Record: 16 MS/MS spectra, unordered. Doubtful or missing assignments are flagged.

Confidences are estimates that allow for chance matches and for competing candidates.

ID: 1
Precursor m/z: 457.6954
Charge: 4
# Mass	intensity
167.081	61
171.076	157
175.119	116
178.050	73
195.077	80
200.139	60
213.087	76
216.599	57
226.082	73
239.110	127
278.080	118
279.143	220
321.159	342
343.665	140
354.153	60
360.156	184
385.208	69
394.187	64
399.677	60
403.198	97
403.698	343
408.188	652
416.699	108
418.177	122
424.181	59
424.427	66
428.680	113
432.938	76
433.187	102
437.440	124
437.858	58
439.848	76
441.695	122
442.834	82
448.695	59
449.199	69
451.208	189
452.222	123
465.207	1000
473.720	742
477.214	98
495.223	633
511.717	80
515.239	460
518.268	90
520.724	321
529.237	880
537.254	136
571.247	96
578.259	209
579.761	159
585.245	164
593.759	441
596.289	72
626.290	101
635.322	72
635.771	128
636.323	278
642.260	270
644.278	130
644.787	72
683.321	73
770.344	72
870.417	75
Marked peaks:
321.159: y2
408.188: y3
495.223: y4
642.260: y5
279.143: b4 2+
343.665: b5 2+
465.207: b7 2+
529.237: b8 2+
593.759: b9 2+
477.214: y4-H2O
239.110: y4-H2O 2+
578.259: y5-CH4SO
399.677: b6-NH3 2+
520.724: b8-NH3 2+
585.245: b9-NH3 2+
441.695: p-CH4SO 4+
Leading candidate: RERDEENQEM[Oxidation]SSC[Propionamide]K (likely)
Observed mass: 1826.752 Da

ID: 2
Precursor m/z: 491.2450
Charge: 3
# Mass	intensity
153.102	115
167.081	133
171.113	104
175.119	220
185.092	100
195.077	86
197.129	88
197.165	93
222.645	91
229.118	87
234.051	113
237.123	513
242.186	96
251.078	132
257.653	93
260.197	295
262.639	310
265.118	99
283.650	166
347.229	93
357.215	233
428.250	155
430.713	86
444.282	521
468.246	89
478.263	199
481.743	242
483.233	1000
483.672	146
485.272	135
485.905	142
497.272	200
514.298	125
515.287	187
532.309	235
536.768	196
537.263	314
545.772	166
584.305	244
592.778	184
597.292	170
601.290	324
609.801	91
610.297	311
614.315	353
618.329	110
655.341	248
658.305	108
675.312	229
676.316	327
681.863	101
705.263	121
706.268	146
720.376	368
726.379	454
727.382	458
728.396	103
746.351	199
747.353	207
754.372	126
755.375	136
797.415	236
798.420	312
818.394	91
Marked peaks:
260.197: y2
347.229: y3
444.282: y4
222.645: y4 2+
655.341: y6
726.379: y7
797.415: y8
242.186: b2
357.215: b3
428.250: b4
515.287: b5
675.312: b6
746.351: b7
262.639: y5-NH3 2+
497.272: b5-H2O
Leading candidate: KLDASC[Carbamidomethyl]AANN[Ammonia-loss]PSLK (unlikely); alternatively KLDASC[Carbamidomethyl]AAN[Ammonia-loss]NPSLK (unlikely)
Observed mass: 1470.713 Da

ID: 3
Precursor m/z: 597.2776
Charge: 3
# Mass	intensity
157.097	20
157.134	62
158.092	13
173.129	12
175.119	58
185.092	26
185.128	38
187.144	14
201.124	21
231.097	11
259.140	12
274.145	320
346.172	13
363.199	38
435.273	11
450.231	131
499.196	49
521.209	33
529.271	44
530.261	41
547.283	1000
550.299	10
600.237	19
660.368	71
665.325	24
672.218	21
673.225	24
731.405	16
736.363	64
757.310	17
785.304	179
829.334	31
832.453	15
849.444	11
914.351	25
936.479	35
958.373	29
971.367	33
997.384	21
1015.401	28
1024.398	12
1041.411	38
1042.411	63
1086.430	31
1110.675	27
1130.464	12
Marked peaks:
175.119: y1
363.199: y3
450.231: y4
547.283: y5
274.145: y5 2+
660.368: y6
731.405: y7
832.453: y8
185.128: b2
829.334: b7
958.373: b8
1130.464: b10
158.092: y1-NH3
259.140: y2-NH3
346.172: y3-NH3
529.271: y5-H2O
530.261: y5-NH3
1041.411: b9-H2O
157.134: a2
157.097: internal PS-CO
173.129: internal VT-CO
185.092: internal PS
201.124: internal VT
231.097: internal ET
Leading candidate: ALVTYDLETAIPSSTR + an iron(III) ion in place of three protons (+52.911 Da) (site open) (probable)
From protein: Serine-protein kinase ATM (ATM, Q13315)
Observed mass: 1788.811 Da

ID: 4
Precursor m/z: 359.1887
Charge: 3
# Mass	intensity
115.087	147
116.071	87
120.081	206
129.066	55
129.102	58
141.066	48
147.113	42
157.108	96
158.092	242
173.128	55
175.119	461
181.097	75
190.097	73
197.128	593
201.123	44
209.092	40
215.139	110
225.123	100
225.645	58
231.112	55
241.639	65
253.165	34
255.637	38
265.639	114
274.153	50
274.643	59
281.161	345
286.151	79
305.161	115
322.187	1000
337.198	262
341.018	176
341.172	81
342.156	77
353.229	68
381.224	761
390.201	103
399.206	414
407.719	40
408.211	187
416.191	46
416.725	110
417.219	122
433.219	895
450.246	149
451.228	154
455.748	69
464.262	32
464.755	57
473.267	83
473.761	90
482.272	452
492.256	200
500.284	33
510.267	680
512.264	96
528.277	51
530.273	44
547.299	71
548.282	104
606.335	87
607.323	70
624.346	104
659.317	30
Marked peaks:
175.119: y1
322.187: y2
451.228: y3
548.282: y4
274.643: y4 2+
417.219: y6 2+
473.761: y7 2+
528.277: b4
157.108: y1-H2O
158.092: y1-NH3
305.161: y2-NH3
433.219: y3-H2O
530.273: y4-H2O
659.317: y5-H2O
408.211: y6-H2O 2+
464.755: y7-H2O 2+
225.123: b2-H2O
381.224: b3-H2O
510.267: b4-H2O
255.637: b4-H2O 2+
607.323: b5-H2O
215.139: a2
500.284: a4
286.151: internal RE
120.081: imm F
Leading candidate: ELREPQ[Deamidated]FR (confident)
Mods: deamidation on Q6
From protein: DNA repair protein RAD50 (RAD50, Q92878)
Observed mass: 1074.544 Da
Order taken from the database: R3-E4

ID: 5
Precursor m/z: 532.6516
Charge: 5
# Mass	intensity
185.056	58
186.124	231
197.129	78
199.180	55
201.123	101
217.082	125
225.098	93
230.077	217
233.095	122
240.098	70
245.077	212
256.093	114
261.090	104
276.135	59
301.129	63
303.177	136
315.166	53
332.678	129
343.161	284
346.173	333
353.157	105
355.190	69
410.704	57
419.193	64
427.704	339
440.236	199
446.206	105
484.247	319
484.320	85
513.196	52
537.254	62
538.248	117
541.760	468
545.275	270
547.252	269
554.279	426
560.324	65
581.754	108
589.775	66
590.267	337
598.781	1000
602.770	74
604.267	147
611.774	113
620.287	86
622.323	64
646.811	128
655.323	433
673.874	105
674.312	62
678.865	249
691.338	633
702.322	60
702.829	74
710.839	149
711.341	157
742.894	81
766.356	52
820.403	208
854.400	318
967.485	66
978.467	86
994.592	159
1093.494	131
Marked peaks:
303.177: y2
440.236: y3
554.279: y4
691.338: y5
346.173: y5 2+
854.400: y6
427.704: y6 2+
967.485: y7
484.247: y7 2+
541.760: y8 2+
598.781: y9 2+
655.323: y10 2+
261.090: b2
446.206: b3
545.275: b4
820.403: b6
410.704: b6 2+
978.467: b8
1093.494: b9
547.252: b9 2+
611.774: b10 2+
537.254: y4-NH3
674.312: y5-NH3
419.193: y6-NH3 2+
589.775: y9-H2O 2+
590.267: y9-NH3 2+
646.811: y10-NH3 2+
710.839: y11-NH3 2+
538.248: b9-H2O 2+
602.770: b10-H2O 2+
233.095: a2
217.082: internal TD
230.077: internal ND
245.077: internal DE
276.135: internal FQ
301.129: internal YH
315.166: internal EK[Carbamidomethyl]
343.161: internal LND
711.341: y11-NH3 2+ iso1
Leading candidate: MEK[Carbamidomethyl]VFQGTDEQLNDLYHNHQR (possible); alternatively [Carbamidomethyl]-MEKVFQGTDEQLNDLYHNHQR (unlikely)
From protein: DNA repair protein RAD50 (RAD50, Q92878)
Observed mass: 2658.222 Da

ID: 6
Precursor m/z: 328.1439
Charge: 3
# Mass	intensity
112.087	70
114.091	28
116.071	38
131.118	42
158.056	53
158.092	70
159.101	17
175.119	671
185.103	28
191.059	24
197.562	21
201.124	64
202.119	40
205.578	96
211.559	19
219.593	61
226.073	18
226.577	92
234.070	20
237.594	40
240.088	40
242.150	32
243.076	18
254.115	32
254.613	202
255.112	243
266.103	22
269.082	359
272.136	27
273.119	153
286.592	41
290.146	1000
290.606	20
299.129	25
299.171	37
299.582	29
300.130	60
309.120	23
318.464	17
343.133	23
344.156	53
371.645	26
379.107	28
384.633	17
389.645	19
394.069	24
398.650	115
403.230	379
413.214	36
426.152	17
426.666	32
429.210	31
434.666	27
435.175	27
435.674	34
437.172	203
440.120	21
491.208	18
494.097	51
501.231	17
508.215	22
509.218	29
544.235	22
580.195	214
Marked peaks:
175.119: y1
290.146: y2
403.230: y3
202.119: y3 2+
242.150: b2
299.171: b3
580.195: b5
158.092: y1-NH3
272.136: y2-H2O
273.119: y2-NH3
112.087: imm R-NH3
Leading candidate: LQGIDLDR with an iron(III) ion in place of three protons (+52.911 Da) (unlocalised) (probable)
From protein: DNA repair protein RAD50 (RAD50, Q92878)
Observed mass: 981.410 Da

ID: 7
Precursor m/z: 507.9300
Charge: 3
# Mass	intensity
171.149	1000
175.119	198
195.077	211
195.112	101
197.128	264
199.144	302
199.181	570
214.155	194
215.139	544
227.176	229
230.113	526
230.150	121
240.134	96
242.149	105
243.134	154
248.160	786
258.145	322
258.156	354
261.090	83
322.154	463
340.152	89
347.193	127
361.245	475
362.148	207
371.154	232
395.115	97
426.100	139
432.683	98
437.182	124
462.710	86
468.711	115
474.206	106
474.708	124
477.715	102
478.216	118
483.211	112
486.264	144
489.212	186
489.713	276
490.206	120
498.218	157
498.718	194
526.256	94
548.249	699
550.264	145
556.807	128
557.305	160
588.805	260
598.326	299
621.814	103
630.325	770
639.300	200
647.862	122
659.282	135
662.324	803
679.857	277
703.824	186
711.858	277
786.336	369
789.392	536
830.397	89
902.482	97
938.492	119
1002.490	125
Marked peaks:
175.119: y1
322.154: y2
437.182: y3
550.264: y4
662.324: y11 2+
711.858: y12 2+
199.144: b2
258.156: y2-CH4SO
486.264: y4-CH4SO
557.305: y5-CH4SO
830.397: y8-CH4SO
630.325: y11-CH4SO 2+
679.857: y12-CH4SO 2+
171.149: a2
Leading candidate: VVMLK[Carbamidomethyl]GDTALDM[Oxidation]R (possible); alternatively VVM[Carbamidomethyl]LKGDTALDM[Oxidation]R (unlikely); alternatively VVMLKGD[Carbamidomethyl]TALDM[Oxidation]R (unlikely)
Observed mass: 1520.768 Da

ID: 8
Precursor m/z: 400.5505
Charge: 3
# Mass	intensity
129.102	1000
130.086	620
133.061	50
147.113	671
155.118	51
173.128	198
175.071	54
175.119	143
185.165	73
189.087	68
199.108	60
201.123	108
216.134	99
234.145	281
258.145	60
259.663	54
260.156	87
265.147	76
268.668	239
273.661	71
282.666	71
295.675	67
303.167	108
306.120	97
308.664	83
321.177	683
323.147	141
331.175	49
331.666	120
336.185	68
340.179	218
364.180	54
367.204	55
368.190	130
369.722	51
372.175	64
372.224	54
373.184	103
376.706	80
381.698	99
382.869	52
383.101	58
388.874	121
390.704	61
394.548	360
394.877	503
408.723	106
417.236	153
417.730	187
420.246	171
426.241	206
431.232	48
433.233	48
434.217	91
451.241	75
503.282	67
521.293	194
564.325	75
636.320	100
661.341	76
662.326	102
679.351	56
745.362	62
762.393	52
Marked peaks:
147.113: y1
234.145: y2
321.177: y3
420.246: y4
521.293: y5
636.320: y6
323.147: b2
451.241: b3
564.325: b4
282.666: b4 2+
679.351: b5
340.179: b5 2+
390.704: b6 2+
129.102: y1-H2O
130.086: y1-NH3
216.134: y2-H2O
303.167: y3-H2O
503.282: y5-H2O
306.120: b2-NH3
433.233: b3-H2O
434.217: b3-NH3
273.661: b4-H2O 2+
661.341: b5-H2O
662.326: b5-NH3
331.175: b5-H2O 2+
331.666: b5-NH3 2+
762.393: b6-H2O
381.698: b6-H2O 2+
431.232: b7-H2O 2+
394.548: p-H2O 3+
394.877: p-NH3 3+
173.128: internal TV-CO
175.071: internal SS
201.123: internal TV
Leading candidate: QH[Carbamidomethyl]KLDTVSSK (possible); alternatively [Carbamidomethyl]-QHKLDTVSSK (unlikely)
Observed mass: 1198.630 Da

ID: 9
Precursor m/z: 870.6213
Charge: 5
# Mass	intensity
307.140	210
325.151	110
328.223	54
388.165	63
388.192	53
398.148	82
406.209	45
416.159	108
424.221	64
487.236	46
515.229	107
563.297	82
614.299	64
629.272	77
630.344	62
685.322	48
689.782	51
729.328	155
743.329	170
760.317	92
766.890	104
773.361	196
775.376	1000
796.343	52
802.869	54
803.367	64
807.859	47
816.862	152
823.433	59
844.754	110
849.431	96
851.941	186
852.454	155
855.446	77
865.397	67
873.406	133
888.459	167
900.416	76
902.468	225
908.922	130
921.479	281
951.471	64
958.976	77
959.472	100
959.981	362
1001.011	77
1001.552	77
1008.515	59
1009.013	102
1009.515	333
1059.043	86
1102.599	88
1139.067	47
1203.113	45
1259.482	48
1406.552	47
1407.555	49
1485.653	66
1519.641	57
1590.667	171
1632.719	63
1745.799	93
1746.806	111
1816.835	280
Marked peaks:
563.297: y4
775.376: y6
388.192: y6 2+
888.459: y7
1001.552: y8
1102.599: y9
766.890: y13 2+
823.433: y14 2+
851.941: y15 2+
902.468: y16 2+
959.981: y17 2+
1009.515: y18 2+
1059.043: y19 2+
1139.067: y20 2+
844.754: y23 3+
328.223: b3
1485.653: b12
743.329: b12 2+
1632.719: b13
816.862: b13 2+
1745.799: b14
873.406: b14 2+
1816.835: b15
908.922: b15 2+
951.471: y17-NH3 2+
1001.011: y18-NH3 2+
807.859: b13-H2O 2+
900.416: b15-NH3 2+
416.159: internal PGTC[Carbamidomethyl]
515.229: internal PGTC[Carbamidomethyl]V
614.299: internal PGTC[Carbamidomethyl]VV
629.272: internal PDC[Carbamidomethyl]QK
1746.806: b14 iso1
Leading candidate: LITEENEEEHNFFLAPGTC[Carbamidomethyl]VVDTGITNSQTLIPDC[Carbamidomethyl]QKK picked at isotope +1 (probable)
Mods: carbamidomethylation on C19 and carbamidomethylation on C35
From protein: Nibrin (NBN, O60934)
Observed mass: 4348.070 Da (M+1 peak)
Order taken from the database: L1-T3, E4-F12, P16-T18, T26-Q29, P33-D34, C35-K38

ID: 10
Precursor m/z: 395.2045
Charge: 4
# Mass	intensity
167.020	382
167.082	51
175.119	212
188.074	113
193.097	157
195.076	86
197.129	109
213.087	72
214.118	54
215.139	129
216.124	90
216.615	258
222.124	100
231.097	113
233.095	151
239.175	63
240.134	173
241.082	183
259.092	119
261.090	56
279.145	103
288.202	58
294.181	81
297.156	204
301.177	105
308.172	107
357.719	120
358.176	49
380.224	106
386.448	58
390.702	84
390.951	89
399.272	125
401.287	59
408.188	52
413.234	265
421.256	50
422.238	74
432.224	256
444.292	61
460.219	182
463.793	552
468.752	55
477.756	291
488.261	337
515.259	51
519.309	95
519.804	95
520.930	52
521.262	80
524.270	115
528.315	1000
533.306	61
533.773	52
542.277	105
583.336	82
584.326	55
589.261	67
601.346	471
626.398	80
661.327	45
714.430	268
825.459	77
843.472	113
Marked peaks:
294.181: y2
488.261: y3
601.346: y4
301.177: y4 2+
714.430: y5
357.719: y5 2+
843.472: y6
422.238: y6 2+
661.327: y10 2+
583.336: y4-H2O
825.459: y6-H2O
413.234: y6-H2O 2+
477.756: y7-H2O 2+
542.277: y8-H2O 2+
240.134: b2-NH3
297.156: b3-NH3
460.219: b4-NH3
589.261: b5-NH3
390.702: p-H2O 4+
390.951: p-NH3 4+
421.256: internal IIH[Carbamidomethyl]
Leading candidate: QKGYEEEIIH[Carbamidomethyl]FK (likely)
Observed mass: 1576.789 Da

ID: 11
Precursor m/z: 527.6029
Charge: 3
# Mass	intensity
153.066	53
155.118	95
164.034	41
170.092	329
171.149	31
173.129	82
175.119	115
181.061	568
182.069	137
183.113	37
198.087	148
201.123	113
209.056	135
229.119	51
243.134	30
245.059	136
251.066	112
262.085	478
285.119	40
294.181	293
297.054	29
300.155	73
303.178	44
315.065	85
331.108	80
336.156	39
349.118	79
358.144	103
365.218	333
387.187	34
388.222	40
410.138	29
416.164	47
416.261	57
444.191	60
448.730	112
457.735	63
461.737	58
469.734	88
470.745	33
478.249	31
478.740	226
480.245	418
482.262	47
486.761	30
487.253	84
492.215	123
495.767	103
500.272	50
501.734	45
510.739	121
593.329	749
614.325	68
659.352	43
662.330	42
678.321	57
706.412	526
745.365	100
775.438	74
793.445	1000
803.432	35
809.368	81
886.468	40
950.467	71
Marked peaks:
175.119: y1
303.178: y2
416.261: y3
662.330: y5
809.368: y6
659.352: b5
745.365: y6-CH4SO
Leading candidate: KW[Oxidation]IQSIM[Oxidation]DMLQR (unlikely); alternatively KW[Oxidation]IQSIMDM[Oxidation]LQR (unlikely)
Observed mass: 1579.787 Da

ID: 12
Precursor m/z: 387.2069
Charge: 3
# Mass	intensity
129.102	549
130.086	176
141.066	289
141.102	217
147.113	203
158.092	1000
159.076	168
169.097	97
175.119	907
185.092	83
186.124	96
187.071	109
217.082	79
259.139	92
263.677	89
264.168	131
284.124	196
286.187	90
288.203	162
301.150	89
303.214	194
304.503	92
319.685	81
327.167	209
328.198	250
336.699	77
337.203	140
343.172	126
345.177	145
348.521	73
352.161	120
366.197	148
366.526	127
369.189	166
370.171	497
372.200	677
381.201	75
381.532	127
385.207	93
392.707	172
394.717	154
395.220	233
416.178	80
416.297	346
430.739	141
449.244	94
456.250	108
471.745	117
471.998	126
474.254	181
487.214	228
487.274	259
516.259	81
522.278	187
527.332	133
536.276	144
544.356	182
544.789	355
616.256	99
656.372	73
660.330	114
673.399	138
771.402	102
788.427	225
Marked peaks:
147.113: y1
303.214: y2
416.297: y3
544.356: y4
673.399: y5
337.203: y5 2+
788.427: y6
394.717: y6 2+
487.274: y7 2+
544.789: y8 2+
187.071: b2
487.214: b4
616.256: b5
129.102: y1-H2O
130.086: y1-NH3
286.187: y2-NH3
527.332: y4-NH3
264.168: y4-NH3 2+
656.372: y5-NH3
328.198: y5-H2O 2+
771.402: y6-NH3
536.276: y8-NH3 2+
159.076: a2
381.201: p-H2O 3+
381.532: p-NH3 3+
416.178: internal DK[Carbamidomethyl]D
Leading candidate: ADK[Carbamidomethyl]DEQIRK (likely)
Observed mass: 1158.599 Da

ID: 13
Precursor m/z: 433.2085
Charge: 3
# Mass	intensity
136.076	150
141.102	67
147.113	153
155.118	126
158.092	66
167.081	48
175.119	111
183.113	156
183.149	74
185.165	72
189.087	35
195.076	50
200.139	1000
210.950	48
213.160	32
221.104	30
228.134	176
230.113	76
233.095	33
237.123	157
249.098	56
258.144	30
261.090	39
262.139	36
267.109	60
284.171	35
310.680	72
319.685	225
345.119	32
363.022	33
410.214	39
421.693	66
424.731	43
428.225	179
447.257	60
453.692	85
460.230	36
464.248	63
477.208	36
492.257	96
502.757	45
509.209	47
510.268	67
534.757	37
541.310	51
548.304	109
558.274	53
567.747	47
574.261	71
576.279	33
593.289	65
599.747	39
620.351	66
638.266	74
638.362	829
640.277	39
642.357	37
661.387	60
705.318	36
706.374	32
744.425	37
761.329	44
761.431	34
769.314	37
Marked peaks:
147.113: y1
262.139: y2
447.257: y3
548.304: y4
661.387: y5
534.757: y8 2+
230.113: b2
744.425: y6-CH4SO
460.230: y7-H2O 2+
502.757: y8-CH4SO 2+
567.747: b9-NH3 2+
Leading candidate: TQMEM[Oxidation]LTK[Carbamidomethyl]DK (unlikely); alternatively TQM[Oxidation]EMLTK[Carbamidomethyl]DK (unlikely)
Observed mass: 1296.604 Da

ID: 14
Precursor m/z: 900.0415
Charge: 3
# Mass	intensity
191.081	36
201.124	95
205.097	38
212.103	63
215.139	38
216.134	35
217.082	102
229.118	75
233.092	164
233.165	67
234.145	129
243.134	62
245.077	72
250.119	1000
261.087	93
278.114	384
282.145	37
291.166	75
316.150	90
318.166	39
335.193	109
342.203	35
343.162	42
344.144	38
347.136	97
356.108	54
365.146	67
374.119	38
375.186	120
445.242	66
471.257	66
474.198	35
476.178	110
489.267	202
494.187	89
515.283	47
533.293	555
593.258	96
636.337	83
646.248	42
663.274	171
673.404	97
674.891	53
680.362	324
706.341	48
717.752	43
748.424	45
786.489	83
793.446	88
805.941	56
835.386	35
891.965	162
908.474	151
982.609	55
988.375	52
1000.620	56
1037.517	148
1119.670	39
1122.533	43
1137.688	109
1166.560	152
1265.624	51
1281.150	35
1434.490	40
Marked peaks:
234.145: y2
335.193: y3
533.293: y5
680.362: y6
793.446: y7
908.474: y8
1037.517: y9
1166.560: y10
1265.624: y11
278.114: b2
365.146: b3
494.187: b4
593.258: b5
706.341: b6
216.134: y2-H2O
318.166: y3-NH3
515.283: y5-H2O
988.375: y17-NH3 2+
261.087: b2-NH3
347.136: b3-H2O
476.178: b4-H2O
250.119: a2
201.124: internal EV-CO
217.082: internal SE
229.118: internal EV
245.077: internal DE
316.150: internal SEV
342.203: internal EVI
344.144: internal VDE
356.108: internal EED-H2O
374.119: internal EED
Leading candidate: NYSEVIEVDESDVEEDIFPTTSK, carrying an iron(III) ion in place of three protons (+52.911 Da) at an undetermined site (probable)
From protein: Double-strand break repair protein MRE11 (MRE11, P49959)
Observed mass: 2697.103 Da

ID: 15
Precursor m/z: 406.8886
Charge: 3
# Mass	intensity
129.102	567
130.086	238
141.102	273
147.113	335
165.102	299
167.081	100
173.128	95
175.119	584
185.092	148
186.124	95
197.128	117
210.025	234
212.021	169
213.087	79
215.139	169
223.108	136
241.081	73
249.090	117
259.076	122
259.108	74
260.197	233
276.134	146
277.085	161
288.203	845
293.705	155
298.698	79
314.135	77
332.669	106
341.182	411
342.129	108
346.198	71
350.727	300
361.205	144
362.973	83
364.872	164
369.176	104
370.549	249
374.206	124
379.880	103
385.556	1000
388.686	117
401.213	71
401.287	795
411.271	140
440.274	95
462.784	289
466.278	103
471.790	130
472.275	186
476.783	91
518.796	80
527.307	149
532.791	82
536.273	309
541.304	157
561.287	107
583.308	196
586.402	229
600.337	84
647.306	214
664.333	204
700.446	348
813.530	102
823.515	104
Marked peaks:
175.119: y1
288.203: y2
401.287: y3
586.402: y4
293.705: y4 2+
700.446: y5
350.727: y5 2+
813.530: y6
471.790: y7 2+
277.085: b2
462.784: y7-H2O 2+
527.307: y8-H2O 2+
213.087: b2-CH4SO
259.076: b2-H2O
342.129: b3-CH4SO
249.090: a2
385.556: p-CH4SO 3+
401.213: p-NH3 3+
Leading candidate: M[Oxidation]EEINK[Carbamidomethyl]IIR (probable)
Mods: oxidation on M1 and carbamidomethylation on K6
From protein: DNA repair protein RAD50 (RAD50, Q92878)
Observed mass: 1217.644 Da
Order taken from the database: M1-E2

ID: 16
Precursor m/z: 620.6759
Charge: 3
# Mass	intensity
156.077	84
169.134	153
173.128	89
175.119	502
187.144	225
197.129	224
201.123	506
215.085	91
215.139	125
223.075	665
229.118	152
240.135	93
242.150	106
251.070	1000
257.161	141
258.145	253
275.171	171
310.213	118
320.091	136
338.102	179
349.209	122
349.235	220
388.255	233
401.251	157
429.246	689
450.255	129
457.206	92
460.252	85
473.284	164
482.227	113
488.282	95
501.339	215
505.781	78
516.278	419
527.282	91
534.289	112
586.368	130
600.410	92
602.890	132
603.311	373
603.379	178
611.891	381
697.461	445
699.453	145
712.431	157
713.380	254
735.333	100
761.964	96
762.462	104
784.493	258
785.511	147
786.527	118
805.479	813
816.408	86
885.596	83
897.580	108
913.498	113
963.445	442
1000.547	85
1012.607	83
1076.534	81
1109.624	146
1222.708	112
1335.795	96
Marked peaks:
275.171: y2
388.255: y3
501.339: y4
600.410: y5
697.461: y6
349.235: y6 2+
784.493: y7
897.580: y8
1012.607: y9
735.333: b6
963.445: b8
482.227: b8 2+
1076.534: b9
257.161: y2-H2O
258.145: y2-NH3
310.213: internal PVL
Leading candidate: SM[Oxidation]SVEK[Carbamidomethyl]IDISPVLLQK (possible); alternatively [Carbamidomethyl]-SM[Oxidation]SVEKIDISPVLLQK (unlikely); alternatively SM[Oxidation]SVE[Carbamidomethyl]KIDISPVLLQK (unlikely)
Observed mass: 1859.006 Da

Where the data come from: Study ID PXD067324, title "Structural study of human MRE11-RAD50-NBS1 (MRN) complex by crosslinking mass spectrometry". The sample material stems from Homo sapiens. Crosslinking mass spectrometry of purified recombinant human MRE11-RAD50-NBS1 (MRN) complex bound to DNA in the presence of ATM, to support cryo-EM structural models of DNA end sensing. One crosslinked gel sample was injected twice with two stepped collision energy settings. The peptides come from proteins digested with trypsin. For these measurements the instrument was Orbitrap Exploris 480. Multiply charged fragments may be listed at their singly charged m/z, since the data were charge-deconvoluted.